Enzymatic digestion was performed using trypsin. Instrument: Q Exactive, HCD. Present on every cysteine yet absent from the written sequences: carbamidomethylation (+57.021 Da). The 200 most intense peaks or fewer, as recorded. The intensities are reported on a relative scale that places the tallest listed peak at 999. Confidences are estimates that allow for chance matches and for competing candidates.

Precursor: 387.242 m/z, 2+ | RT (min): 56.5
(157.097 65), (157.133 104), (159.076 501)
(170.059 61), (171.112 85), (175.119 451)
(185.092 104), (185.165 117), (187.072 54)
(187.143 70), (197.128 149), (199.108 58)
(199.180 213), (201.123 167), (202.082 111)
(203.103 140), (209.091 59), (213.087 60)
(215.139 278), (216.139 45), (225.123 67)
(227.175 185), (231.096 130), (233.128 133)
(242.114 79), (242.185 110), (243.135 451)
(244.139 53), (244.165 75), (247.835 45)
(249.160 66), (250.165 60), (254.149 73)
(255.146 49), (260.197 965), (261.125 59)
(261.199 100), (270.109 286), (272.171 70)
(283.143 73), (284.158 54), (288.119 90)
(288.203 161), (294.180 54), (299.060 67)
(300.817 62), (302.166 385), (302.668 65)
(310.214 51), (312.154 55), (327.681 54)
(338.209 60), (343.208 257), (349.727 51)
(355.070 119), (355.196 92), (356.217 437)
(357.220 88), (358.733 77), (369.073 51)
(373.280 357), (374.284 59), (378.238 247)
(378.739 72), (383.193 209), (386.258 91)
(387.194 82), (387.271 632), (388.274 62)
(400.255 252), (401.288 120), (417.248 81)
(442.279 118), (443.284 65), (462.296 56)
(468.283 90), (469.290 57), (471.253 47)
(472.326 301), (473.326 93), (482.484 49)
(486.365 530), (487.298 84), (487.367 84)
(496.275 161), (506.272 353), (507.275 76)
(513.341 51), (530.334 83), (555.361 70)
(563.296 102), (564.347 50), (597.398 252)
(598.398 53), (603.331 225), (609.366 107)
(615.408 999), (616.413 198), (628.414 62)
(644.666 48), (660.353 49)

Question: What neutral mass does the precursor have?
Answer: It is 772.469 Da, since (m/z − 1.00728) × 2 gives that value.

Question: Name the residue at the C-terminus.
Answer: Residue: lysine (K).

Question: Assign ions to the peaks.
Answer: y2 +IK 260.197; y3 +I 373.280; y4 +L 486.365; y5 +E 615.408; y6 2+ +T 358.733; b2 +GT 159.076; b3 +E 288.119; y2-H2O 242.185; y5-H2O 597.398; y6-H2O 2+ 349.727; b3-H2O 270.109; b4-H2O 383.193; b5-H2O 496.275; b6-H2O 609.366; parent-H2O 2+ 378.238; internal ELI-H2O 338.209; internal ELI 356.217; y2 isotope 261.199; internal ELI isotope 357.220; y3 isotope 374.284; parent-H2O 2+ isotope 378.739; y4 isotope 487.367; y5-H2O isotope 598.398; y5 isotope 616.413

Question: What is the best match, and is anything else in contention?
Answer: {"GTELIIK": 0.98}

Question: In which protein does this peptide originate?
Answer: PhoH-like protein (phoH, O67366), residues 45 to 51.

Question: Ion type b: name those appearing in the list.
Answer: b2 and b3.

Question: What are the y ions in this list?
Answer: y2, y3, y4, y5 and y6.

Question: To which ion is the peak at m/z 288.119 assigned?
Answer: It is b3 at m/z 288.119: the first 3 residues (GTE), charge 1+.